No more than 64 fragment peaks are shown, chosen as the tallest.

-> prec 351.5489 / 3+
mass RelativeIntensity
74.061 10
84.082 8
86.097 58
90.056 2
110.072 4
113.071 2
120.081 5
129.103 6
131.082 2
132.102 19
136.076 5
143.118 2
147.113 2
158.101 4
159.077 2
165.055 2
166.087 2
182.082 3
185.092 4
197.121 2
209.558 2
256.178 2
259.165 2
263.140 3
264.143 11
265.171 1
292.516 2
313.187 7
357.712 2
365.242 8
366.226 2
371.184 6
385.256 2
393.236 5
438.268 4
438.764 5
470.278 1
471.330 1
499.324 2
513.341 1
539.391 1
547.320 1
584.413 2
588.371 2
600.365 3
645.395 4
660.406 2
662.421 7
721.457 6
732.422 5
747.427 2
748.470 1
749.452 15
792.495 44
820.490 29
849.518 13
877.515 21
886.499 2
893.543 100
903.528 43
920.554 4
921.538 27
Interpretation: RVHLRSATL, confident, 99%
Modified residues: none
Theoretical neutral mass: 1051.6251 Da
Precursor mass error: -0.2 ppm
Cleavages seen: 7 of 8
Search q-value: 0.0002
Protein match: Ribonuclease H2 subunit C (RNASEH2C, Q8TDP1)
Taxon: Homo sapiens
Measured neutral mass: 1051.625 Da
Order not fixed by the main ion series: R1-V2
Peak assignments: 74.061 imm. T | 86.097 imm. L/I | 110.072 imm. H | 131.082 int. SA-CO | 132.102 y1+ | 159.077 int. SA | 197.121 b3++ | 256.178 b2+ | 365.242 a3+ | 366.226 b6-H2O++ | 393.236 b3+ | 547.320 y5+ | 645.395 b5-NH3+ | 660.406 y6+ | 662.421 b5+ | 721.457 a6+ | 732.422 b6-NH3+ | 749.452 b6+ | 792.495 a7+ | 820.490 b7+ | 893.543 a8+ | 903.528 b8-H2O+ | 921.538 b8+

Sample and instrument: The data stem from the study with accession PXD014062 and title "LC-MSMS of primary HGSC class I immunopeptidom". Sample: Homo sapiens. Conditions of this sample: material: ovarian tumor tissue; clinical group: high-grade serous ovarian carcinoma; extract: MHC class I immunoprecipitated peptides (W6/32). Take into account that no protease digestion was applied to these peptides. Instrument of acquisition: Q Exactive HF.